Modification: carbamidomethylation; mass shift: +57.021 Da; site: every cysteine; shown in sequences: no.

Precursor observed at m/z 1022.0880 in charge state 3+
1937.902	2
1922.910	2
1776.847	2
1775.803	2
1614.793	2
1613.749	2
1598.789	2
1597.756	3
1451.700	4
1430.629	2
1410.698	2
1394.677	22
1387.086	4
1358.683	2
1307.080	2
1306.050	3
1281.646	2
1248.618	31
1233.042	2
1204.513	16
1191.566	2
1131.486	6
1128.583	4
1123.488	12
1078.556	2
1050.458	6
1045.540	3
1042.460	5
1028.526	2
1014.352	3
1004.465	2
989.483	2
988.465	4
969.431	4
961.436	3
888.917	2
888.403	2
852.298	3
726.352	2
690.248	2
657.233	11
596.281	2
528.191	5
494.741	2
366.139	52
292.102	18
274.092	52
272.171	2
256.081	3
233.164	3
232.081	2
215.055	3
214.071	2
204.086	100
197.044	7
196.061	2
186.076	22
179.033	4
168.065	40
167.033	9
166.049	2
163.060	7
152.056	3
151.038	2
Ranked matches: no reliable match
Measured neutral mass: 3063.242 Da

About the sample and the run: The protease here was trypsin. Fragmentation was done with HCD.